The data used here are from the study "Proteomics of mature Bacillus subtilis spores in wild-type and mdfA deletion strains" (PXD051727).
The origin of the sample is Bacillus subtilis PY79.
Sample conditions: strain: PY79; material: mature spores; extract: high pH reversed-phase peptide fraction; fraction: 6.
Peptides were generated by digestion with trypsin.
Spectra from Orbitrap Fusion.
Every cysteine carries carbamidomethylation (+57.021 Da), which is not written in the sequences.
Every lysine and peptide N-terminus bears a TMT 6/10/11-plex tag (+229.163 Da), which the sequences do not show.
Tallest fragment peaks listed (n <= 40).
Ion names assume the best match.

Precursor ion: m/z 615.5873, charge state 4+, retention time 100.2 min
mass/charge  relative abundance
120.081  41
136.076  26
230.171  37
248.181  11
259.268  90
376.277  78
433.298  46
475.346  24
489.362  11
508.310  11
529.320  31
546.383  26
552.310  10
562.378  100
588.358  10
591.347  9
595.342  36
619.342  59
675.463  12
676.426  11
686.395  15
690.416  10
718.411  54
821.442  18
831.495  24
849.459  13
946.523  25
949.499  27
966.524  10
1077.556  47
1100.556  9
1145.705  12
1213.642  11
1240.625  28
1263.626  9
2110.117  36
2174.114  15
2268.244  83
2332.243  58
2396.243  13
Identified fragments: y1+ = 376.277, y2+ = 475.346, y3+ = 562.378, y4+ = 675.463, b4+ = 619.342, b5+ = 718.411, b6+ = 831.495, b7+ = 946.523, b10-H2O+ = 1263.626, a4+ = 591.347, a5+ = 690.416, Imm-F = 120.081, intact tag = 230.171
Candidates:
1. FGGQVLDTM(ox)SIENFISVK (90%)
Modified residues: oxidation on M9
Molecular formula: C105[13C]8H181N23[15N]2O33S
Calculated mass: 2458.3183 Da
Error: +0.7 ppm
Explained intensity: 40%
Cleavages seen: 8 of 17
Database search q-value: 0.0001
Protein's organism: Bacillus subtilis
Residues whose order the peaks leave open: F1-Q4, T8-F14